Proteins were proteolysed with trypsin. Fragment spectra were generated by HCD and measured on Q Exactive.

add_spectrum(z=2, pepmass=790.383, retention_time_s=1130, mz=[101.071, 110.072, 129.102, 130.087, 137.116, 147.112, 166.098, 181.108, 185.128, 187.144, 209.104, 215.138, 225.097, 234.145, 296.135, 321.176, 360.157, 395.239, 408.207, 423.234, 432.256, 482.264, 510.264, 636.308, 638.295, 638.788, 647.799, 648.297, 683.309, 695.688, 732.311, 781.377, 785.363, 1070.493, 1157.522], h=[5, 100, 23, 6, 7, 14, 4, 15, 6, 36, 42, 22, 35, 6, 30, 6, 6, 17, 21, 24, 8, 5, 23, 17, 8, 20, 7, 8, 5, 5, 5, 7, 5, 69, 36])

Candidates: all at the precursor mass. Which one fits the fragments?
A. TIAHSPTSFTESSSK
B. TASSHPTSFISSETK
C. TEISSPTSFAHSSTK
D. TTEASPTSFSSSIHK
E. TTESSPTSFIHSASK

It's A: TIAHSPTSFTESSSK.

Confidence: 99%
Marked peaks: imm. H (110.072); y10 (1070.493); internal AH (209.104); y11 (1157.522); a2 (187.144); internal HS (225.097); internal AHS (296.135); b4 (423.234); b5 (510.264); y1-H2O (129.102); b2 (215.138); y4 (408.207); y12-H2O++ (638.788); a4 (395.239); internal AH-CO (181.108); y1 (147.112); y6 (638.295); y12++ M+1 (648.297); y12++ (647.799); parent-H2O++ (781.377); y3 (321.176); y2 (234.145); internal IA (185.128); y1-NH3 (130.087); y7 (785.363); y13++ (683.309)